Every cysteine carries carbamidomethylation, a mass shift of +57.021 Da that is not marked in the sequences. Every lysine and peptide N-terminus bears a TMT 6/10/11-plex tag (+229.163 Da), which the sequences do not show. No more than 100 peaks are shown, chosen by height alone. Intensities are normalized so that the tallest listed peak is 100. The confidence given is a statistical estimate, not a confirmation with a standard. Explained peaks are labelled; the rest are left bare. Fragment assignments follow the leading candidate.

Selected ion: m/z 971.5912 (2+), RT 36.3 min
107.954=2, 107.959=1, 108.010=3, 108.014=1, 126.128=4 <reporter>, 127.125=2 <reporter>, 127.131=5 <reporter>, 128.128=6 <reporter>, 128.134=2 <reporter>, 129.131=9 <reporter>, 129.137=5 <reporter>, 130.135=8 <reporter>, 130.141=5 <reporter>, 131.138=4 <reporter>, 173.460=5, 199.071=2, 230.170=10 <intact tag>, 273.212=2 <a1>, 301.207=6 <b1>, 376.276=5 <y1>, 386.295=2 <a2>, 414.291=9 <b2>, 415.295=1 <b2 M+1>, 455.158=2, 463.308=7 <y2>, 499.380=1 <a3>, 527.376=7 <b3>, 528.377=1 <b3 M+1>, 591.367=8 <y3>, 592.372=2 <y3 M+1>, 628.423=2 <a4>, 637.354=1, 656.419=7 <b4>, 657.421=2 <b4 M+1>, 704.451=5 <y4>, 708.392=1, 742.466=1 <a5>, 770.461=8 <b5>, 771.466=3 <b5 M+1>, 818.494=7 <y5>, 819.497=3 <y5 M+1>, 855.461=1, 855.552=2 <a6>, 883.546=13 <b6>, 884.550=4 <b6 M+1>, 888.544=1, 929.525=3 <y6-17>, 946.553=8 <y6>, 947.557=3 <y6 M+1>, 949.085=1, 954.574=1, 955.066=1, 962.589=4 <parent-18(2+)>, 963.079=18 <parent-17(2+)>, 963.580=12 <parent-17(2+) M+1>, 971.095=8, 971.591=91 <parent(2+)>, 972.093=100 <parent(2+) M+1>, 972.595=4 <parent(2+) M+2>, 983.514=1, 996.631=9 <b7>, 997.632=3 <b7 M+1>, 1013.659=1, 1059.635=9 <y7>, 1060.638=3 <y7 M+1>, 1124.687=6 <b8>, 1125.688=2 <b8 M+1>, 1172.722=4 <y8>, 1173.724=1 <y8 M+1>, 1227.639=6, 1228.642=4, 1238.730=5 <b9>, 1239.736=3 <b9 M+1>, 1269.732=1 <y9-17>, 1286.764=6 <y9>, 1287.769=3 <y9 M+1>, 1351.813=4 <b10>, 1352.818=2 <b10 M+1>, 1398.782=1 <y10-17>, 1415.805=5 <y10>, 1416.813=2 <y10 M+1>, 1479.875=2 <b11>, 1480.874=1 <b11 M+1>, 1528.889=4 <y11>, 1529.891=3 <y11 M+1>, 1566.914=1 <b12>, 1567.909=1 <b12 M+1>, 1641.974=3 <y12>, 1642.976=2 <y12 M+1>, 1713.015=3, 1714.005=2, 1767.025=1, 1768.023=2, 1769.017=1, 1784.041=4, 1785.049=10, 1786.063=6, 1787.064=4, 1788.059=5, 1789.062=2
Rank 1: ALLENLLQNIQSK
Estimated confidence: confident
PTMs: only the fixed ones
Calculated mass: 1941.1665 Da
Precursor error: +0.7 ppm
Share of listed intensity explained: 86%
Protein: Inositol polyphosphate 4-phosphatase type II (INPP4B, O15327)
Residues: 804-816
Taxon: Homo sapiens

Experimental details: Sample species: Homo sapiens. The sample: material: sperm from semen; clinical group: normal. enzyme=trypsin. Fragmentation by HCD; spectra measured on Orbitrap Fusion.